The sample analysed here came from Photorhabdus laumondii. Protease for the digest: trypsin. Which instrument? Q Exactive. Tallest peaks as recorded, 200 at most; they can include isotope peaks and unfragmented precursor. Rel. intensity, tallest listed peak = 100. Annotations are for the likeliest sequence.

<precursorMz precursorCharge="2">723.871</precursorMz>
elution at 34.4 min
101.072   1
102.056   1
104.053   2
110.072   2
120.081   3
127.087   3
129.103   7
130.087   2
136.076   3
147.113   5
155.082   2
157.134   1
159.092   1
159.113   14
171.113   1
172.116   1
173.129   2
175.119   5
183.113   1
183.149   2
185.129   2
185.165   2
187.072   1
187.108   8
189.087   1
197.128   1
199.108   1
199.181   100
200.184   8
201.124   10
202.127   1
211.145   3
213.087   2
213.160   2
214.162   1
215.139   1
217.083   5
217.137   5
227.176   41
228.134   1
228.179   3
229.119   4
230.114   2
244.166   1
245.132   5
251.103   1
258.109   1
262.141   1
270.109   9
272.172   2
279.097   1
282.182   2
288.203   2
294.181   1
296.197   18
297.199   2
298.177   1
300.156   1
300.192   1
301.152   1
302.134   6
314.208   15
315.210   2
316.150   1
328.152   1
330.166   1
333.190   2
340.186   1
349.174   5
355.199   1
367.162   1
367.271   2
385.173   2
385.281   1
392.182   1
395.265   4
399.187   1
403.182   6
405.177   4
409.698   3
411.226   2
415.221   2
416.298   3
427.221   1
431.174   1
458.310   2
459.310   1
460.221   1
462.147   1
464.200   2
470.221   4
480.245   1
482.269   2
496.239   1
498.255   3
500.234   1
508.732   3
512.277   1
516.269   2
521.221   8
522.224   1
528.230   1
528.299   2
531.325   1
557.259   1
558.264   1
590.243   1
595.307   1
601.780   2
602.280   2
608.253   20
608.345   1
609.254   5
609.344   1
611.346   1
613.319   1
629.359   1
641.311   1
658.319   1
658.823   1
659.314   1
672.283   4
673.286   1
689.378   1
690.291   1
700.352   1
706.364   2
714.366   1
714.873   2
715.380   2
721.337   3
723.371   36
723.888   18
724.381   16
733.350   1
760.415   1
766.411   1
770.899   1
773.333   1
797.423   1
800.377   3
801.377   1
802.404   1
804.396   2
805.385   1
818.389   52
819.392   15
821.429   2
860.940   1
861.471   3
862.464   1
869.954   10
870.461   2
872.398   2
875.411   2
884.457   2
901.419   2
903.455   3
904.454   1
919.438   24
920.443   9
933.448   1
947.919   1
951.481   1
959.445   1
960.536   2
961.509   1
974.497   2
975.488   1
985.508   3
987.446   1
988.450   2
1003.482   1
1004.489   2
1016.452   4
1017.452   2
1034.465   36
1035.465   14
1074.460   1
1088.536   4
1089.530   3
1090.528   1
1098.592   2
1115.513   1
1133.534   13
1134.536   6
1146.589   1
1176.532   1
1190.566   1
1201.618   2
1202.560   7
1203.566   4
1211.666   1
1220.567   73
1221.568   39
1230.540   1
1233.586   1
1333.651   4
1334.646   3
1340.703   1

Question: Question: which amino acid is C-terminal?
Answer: Lysine, symbol K.

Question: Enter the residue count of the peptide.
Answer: A total of 14 residues.

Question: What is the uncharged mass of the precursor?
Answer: The neutral mass is 1445.727 Da, from (m/z − 1.00728) × 2.

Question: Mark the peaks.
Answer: 199.18 a2; 1220.57 y12; 818.39 y8; 227.18 b2; 1221.57 y12 13C; 1034.47 y10; 919.44 y9; 608.25 y6; 296.20 b3-H2O; 314.21 b3; 819.39 y8 13C; 1035.47 y10 13C; 159.11 SV-CO internal; 1133.53 y11; 201.12 IS internal; 920.44 y9 13C; 187.11 SV internal; 521.22 y5; 200.18 a2 13C; 1202.56 y12-H2O; 129.10 y1-H2O; 1134.54 y11 13C; 403.18 SVDT internal; 302.13 SVD internal; 349.17 y3; 217.08 DT internal; 609.25 y6 13C; 147.11 y1; 1016.45 y10-H2O; 395.27 b4-H2O; 1333.65 y13; 470.22 PISGD internal; 1203.57 y12-H2O 13C; 228.18 b2 13C; 508.73 y10-H2O^2+; 721.34 y7; 800.38 y8-H2O; 409.70 y8^2+; 1334.65 y13 13C; 211.15 PI internal; 183.15 PI-CO internal; 1017.45 y10-H2O 13C; 282.18 ISV-H2O internal; 464.20 y4; 297.20 b3-H2O 13C; 415.22 ISVD internal; 901.42 y9-H2O; 601.78 y12-H2O^2+; 602.28 y12-H2O^2+ 13C; 315.21 b3 13C; 130.09 y1-NH3; 528.30 b5; 173.13 IS-CO internal; 590.24 y6-H2O; 298.18 PIS internal; 658.32 y13-H2O^2+; 1115.51 y11-H2O; 171.11 TP-CO internal; 460.22 y9^2+; 199.11 TP internal; 558.26 y11-H2O^2+; 189.09 DT-CO internal; 557.26 PISGDS internal; 262.14 y2; 522.22 y5 13C; 427.22 DTPI internal; 316.15 VDT internal; 183.11 IS-H2O internal; 300.19 ISV internal; 658.82 y13-H2O^2+ 13C; 355.20 PISG internal; 611.35 b6-H2O; 202.13 IS internal 13C; 801.38 y8-H2O 13C

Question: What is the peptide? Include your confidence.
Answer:
- IISVDTPISGDSDK (high)
Further peaks fit a co-eluting peptide: DIADAVTAAGVEVSK (2+), giving 229.12 b2; 300.16 b3; 689.38 y7; 760.42 y8; 861.47 y9; 960.54 y10; 1146.59 y12